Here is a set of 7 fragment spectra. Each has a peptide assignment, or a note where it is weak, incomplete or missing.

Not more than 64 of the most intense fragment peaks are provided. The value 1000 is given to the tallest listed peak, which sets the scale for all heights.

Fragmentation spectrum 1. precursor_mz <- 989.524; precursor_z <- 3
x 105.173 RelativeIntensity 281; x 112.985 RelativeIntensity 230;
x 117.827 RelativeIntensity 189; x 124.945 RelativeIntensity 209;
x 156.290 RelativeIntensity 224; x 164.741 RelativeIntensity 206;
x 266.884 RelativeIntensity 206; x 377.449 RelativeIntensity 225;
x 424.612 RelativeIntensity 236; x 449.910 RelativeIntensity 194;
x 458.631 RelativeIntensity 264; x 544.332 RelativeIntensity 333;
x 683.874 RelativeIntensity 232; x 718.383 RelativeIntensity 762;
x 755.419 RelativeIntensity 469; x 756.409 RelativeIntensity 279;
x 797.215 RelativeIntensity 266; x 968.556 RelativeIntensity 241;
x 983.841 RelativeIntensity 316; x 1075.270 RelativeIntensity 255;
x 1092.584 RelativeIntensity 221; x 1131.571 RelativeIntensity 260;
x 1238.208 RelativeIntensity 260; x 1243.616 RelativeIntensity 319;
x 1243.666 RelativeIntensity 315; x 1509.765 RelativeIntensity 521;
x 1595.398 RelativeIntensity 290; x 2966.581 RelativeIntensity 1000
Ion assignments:
m/z 755.419: y(10)^2+
m/z 544.332: b(3)
m/z 718.383: b(4)
m/z 1243.616: b(10)
m/z 983.841: parent-NH3^3+
Suggested sequence: (tmt)-NSLC(pam)PSGGNILTPLLQQDC(pam)HQK(tmt)
Conf.: weak, 60%

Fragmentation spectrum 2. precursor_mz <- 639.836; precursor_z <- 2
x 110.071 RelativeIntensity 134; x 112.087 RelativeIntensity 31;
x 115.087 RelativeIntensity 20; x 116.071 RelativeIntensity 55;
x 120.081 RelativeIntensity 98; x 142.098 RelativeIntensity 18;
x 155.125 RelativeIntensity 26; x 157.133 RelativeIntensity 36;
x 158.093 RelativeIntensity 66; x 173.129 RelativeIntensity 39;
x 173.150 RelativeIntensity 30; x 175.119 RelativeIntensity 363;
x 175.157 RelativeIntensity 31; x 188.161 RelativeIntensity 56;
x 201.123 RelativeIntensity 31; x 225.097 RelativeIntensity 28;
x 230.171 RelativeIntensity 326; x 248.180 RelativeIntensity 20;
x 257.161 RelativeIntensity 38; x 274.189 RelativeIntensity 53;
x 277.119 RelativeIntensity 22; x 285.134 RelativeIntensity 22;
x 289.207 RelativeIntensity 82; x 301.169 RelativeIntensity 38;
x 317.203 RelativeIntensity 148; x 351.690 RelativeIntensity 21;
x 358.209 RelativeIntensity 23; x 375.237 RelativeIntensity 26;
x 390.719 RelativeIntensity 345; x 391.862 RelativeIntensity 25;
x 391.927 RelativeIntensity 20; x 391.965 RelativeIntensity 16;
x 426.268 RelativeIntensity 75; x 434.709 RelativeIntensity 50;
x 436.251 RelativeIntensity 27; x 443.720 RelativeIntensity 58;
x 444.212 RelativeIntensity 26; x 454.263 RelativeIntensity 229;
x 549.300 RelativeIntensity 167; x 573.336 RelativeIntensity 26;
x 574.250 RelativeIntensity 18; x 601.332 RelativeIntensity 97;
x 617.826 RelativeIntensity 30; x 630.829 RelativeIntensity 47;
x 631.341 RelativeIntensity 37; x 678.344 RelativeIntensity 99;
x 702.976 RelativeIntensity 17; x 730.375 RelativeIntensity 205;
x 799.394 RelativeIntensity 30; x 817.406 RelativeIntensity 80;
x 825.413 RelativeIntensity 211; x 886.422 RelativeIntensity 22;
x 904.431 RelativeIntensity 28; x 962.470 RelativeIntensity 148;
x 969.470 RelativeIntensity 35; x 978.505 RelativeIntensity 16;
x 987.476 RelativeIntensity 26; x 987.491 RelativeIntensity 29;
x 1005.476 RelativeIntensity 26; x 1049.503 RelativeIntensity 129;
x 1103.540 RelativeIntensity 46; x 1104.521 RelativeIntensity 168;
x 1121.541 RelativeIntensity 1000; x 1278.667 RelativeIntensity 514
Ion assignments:
m/z 175.119: y(1)
m/z 274.189: y(2)
m/z 375.237: y(3)
m/z 549.300: y(5)
m/z 678.344: y(6)
m/z 825.413: y(7)
m/z 962.470: y(8)
m/z 317.203: b(1)
m/z 454.263: b(2)
m/z 601.332: b(3)
m/z 730.375: b(4)
m/z 817.406: b(5)
m/z 904.431: b(6)
m/z 158.093: y(1)-NH3
m/z 257.161: y(2)-NH3
m/z 358.209: y(3)-NH3
m/z 436.251: b(2)-H2O
m/z 799.394: b(5)-H2O
m/z 886.422: b(6)-H2O
m/z 443.720: b(6)-H2O^2+
m/z 987.476: b(7)-H2O
m/z 289.207: a(1)
m/z 426.268: a(2)
m/z 573.336: a(3)
m/z 630.829: parent-H2O^2+
m/z 1278.667: parent
m/z 173.129: internal TV-CO
m/z 201.123: internal TV
m/z 277.119: internal FE
m/z 285.134: internal HF
m/z 110.071: imm. H
m/z 112.087: imm. R-NH3
m/z 120.081: imm. F
m/z 230.171: tag ion
Suggested sequence: (tmt)-SHFESSTVR
Conf.: very strong, 99%

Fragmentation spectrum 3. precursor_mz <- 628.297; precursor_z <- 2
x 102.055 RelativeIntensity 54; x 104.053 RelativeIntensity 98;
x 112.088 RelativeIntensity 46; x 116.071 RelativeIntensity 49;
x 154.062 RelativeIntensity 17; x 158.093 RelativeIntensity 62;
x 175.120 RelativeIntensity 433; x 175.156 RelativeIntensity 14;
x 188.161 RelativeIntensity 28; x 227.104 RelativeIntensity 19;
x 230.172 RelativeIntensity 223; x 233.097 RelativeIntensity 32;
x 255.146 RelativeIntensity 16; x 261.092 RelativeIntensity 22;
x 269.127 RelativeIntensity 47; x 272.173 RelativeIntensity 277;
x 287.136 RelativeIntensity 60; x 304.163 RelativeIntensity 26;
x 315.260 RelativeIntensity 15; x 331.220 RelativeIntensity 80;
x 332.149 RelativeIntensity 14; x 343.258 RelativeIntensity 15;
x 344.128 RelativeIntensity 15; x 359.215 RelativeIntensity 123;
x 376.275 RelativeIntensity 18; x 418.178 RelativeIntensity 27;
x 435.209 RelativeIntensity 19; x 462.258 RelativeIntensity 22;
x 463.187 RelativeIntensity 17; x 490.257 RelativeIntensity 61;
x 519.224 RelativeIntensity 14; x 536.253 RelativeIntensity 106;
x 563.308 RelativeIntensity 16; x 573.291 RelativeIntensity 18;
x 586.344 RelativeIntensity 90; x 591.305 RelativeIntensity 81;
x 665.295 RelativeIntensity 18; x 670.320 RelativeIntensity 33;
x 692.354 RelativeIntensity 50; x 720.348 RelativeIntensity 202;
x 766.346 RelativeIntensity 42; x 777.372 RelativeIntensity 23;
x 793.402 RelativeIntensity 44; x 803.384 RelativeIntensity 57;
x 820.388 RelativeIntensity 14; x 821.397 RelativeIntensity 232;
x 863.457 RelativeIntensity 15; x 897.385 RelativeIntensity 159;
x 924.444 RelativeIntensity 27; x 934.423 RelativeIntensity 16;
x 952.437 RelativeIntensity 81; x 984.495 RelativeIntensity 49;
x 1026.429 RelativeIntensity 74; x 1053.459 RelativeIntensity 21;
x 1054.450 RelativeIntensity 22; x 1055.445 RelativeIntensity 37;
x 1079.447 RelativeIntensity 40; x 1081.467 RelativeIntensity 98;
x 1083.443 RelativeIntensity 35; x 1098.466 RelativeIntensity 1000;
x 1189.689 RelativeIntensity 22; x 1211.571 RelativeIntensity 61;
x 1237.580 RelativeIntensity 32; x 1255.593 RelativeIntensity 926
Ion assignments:
m/z 175.120: y(1)
m/z 304.163: y(2)
m/z 435.209: y(3)
m/z 536.253: y(4)
m/z 665.295: y(5)
m/z 766.346: y(6)
m/z 897.385: y(7)
m/z 359.215: b(1)
m/z 490.257: b(2)
m/z 591.305: b(3)
m/z 720.348: b(4)
m/z 821.397: b(5)
m/z 952.437: b(6)
m/z 158.093: y(1)-NH3
m/z 287.136: y(2)-NH3
m/z 418.178: y(3)-NH3
m/z 519.224: y(4)-NH3
m/z 573.291: b(3)-H2O
m/z 803.384: b(5)-H2O
m/z 934.423: b(6)-H2O
m/z 331.220: a(1)
m/z 462.258: a(2)
m/z 563.308: a(3)
m/z 692.354: a(4)
m/z 793.402: a(5)
m/z 924.444: a(6)
m/z 1255.593: parent
m/z 332.149: internal TET
m/z 463.187: internal MTET
m/z 102.055: imm. E
m/z 104.053: imm. M
m/z 112.088: imm. R-NH3
m/z 230.172: tag ion
Suggested sequence: (tmt)-EMTETMER
Conf.: very strong, 99%

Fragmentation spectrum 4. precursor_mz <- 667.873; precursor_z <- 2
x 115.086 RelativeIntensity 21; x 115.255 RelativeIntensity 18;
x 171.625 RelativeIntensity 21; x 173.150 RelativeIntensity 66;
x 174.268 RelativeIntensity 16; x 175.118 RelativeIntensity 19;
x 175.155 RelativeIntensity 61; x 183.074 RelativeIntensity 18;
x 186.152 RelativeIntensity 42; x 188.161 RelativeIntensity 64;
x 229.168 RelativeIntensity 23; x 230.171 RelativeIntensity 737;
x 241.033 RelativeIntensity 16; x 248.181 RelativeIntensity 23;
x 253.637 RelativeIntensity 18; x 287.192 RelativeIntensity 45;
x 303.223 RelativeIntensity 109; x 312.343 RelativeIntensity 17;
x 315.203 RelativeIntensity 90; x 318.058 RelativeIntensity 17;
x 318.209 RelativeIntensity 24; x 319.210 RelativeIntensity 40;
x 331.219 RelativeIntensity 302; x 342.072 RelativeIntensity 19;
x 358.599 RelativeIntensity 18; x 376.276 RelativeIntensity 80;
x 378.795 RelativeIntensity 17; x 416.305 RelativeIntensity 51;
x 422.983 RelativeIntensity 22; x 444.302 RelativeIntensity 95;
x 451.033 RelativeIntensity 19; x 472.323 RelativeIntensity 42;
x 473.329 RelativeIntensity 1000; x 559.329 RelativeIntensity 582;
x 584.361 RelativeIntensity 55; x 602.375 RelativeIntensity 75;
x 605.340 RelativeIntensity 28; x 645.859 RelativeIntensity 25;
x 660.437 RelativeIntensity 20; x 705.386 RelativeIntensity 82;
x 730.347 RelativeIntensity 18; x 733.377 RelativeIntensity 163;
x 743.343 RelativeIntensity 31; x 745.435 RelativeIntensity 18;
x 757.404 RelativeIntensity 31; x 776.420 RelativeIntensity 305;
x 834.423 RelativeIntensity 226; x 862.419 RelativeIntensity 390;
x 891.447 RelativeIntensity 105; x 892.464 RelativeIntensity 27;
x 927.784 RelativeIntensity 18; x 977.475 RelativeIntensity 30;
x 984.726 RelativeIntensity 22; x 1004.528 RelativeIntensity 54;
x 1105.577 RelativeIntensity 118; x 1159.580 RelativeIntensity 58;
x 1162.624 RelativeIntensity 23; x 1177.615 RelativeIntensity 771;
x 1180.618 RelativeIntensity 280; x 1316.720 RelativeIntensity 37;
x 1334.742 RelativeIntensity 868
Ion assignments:
m/z 376.276: y(1)
m/z 473.329: y(2)
m/z 602.375: y(3)
m/z 776.420: y(4)
m/z 891.447: y(5)
m/z 1004.528: y(6)
m/z 331.219: b(1)
m/z 444.302: b(2)
m/z 559.329: b(3)
m/z 733.377: b(4)
m/z 862.419: b(5)
m/z 584.361: y(3)-H2O
m/z 303.223: a(1)
m/z 416.305: a(2)
m/z 834.423: a(5)
m/z 1334.742: parent
m/z 230.171: tag ion
Suggested sequence: (tmt)-TLDC(pam)EPK(tmt)
Conf.: very strong, 99%

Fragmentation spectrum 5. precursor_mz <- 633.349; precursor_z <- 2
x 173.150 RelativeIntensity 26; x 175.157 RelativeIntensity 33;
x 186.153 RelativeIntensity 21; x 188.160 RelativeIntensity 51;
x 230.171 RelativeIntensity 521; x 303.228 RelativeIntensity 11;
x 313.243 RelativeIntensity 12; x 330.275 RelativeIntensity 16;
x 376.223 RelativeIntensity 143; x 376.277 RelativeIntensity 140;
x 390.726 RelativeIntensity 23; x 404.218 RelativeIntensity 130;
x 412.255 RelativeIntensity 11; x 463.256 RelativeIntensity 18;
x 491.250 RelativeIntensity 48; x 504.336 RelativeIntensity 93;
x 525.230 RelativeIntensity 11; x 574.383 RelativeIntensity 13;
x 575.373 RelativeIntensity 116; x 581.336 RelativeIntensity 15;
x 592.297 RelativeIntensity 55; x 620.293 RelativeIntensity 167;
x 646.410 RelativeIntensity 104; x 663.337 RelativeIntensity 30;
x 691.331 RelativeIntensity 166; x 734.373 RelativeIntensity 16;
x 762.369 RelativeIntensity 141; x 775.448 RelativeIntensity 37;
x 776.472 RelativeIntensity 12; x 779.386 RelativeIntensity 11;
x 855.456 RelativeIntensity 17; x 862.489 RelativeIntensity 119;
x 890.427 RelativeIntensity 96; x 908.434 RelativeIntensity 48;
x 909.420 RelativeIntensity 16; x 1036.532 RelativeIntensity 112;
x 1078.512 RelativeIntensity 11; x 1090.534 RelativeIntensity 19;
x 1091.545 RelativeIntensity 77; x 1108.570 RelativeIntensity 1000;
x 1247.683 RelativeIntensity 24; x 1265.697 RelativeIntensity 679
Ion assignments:
m/z 376.277: y(1)
m/z 504.336: y(2)
m/z 575.373: y(3)
m/z 646.410: y(4)
m/z 775.448: y(5)
m/z 862.489: y(6)
m/z 404.218: b(1)
m/z 491.250: b(2)
m/z 620.293: b(3)
m/z 691.331: b(4)
m/z 762.369: b(5)
m/z 890.427: b(6)
m/z 376.223: a(1)
m/z 463.256: a(2)
m/z 592.297: a(3)
m/z 663.337: a(4)
m/z 734.373: a(5)
m/z 1265.697: parent
m/z 230.171: tag ion
Suggested sequence: (tmt)-C(pam)SEAAQK(tmt)
Conf.: very strong, 99%

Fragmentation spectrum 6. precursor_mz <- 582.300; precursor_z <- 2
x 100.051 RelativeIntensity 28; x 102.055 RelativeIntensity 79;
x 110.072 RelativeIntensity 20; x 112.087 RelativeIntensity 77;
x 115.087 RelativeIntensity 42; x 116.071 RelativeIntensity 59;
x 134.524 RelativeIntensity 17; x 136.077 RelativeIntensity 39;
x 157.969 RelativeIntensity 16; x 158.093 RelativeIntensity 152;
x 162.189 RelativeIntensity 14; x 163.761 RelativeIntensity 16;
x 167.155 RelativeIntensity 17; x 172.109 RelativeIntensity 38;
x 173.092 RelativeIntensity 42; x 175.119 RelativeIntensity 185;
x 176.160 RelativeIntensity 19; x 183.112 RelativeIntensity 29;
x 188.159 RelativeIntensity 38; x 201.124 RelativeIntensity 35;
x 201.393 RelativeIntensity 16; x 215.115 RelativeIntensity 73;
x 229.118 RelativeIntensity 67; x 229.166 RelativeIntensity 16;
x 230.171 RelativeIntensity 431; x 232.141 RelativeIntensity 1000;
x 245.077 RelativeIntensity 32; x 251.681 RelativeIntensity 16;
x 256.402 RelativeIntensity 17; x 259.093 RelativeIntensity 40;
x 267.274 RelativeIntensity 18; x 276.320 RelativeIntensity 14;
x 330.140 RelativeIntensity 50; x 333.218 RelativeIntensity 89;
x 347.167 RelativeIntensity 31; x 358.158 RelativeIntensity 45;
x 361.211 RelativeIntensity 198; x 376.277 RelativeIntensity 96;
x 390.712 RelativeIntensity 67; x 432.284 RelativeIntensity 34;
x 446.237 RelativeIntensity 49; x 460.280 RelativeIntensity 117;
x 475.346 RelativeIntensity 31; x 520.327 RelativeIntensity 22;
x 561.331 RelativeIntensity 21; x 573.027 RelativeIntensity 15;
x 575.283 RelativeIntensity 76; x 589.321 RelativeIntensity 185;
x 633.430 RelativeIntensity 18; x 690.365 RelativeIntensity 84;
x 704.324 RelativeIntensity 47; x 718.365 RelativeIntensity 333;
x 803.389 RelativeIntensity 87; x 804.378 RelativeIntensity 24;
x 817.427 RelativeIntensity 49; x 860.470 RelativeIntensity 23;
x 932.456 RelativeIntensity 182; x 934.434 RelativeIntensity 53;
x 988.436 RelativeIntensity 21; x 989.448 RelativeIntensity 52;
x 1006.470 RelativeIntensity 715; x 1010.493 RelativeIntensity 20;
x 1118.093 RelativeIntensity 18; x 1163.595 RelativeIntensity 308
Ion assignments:
m/z 175.119: y(1)
m/z 232.141: y(2)
m/z 347.167: y(3)
m/z 446.237: y(4)
m/z 575.283: y(5)
m/z 704.324: y(6)
m/z 803.389: y(7)
m/z 361.211: b(1)
m/z 460.280: b(2)
m/z 589.321: b(3)
m/z 718.365: b(4)
m/z 817.427: b(5)
m/z 932.456: b(6)
m/z 158.093: y(1)-NH3
m/z 215.115: y(2)-NH3
m/z 330.140: y(3)-NH3
m/z 333.218: a(1)
m/z 432.284: a(2)
m/z 561.331: a(3)
m/z 1163.595: parent
m/z 201.124: internal VE-CO
m/z 229.118: internal VE
m/z 259.093: internal EE
m/z 102.055: imm. E
m/z 112.087: imm. R-NH3
m/z 230.171: tag ion
Suggested sequence: (tmt)-MVEEVDGR
Conf.: very strong, 99%

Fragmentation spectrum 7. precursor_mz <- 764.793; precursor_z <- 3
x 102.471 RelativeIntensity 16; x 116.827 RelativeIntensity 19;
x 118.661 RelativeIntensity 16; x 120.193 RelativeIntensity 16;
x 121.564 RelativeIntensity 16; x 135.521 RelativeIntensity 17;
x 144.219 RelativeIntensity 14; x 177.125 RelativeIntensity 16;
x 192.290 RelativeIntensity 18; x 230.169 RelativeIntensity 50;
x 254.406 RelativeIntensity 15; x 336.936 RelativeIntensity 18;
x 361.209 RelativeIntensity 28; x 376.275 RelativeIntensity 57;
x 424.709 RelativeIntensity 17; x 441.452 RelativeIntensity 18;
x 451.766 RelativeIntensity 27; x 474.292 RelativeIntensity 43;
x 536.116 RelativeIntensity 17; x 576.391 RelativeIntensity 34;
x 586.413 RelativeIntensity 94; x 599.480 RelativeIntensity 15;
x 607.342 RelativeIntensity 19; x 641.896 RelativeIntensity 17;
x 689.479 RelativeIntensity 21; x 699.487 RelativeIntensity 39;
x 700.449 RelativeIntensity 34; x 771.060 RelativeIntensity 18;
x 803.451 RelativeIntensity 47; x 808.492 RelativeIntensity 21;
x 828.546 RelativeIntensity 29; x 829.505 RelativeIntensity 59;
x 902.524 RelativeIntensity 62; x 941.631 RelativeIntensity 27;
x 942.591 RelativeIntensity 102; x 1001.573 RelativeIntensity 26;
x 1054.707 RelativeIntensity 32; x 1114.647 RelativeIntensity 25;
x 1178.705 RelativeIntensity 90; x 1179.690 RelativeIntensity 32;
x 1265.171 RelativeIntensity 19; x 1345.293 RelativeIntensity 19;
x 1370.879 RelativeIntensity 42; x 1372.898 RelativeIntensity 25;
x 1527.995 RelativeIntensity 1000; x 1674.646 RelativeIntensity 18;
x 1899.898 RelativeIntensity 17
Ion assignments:
m/z 376.275: y(1)
m/z 576.391: y(3)
m/z 689.479: y(4)
m/z 1178.705: y(9)
m/z 803.451: b(5)
m/z 902.524: b(6)
m/z 1001.573: b(7)
m/z 230.169: tag ion
Suggested sequence: (tmt)-FTEPVVVLPSGTFLSLK(tmt)
Conf.: strong, 90%

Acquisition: The sample was obtained from Mus musculus. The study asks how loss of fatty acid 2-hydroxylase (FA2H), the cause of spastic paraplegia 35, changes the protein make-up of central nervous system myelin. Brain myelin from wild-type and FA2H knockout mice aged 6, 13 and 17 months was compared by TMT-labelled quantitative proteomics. Proteins were proteolysed with trypsin. Analysis was carried out on LTQ Orbitrap Velos. Multiply charged fragments may be listed at their singly charged m/z, since the data were charge-deconvoluted.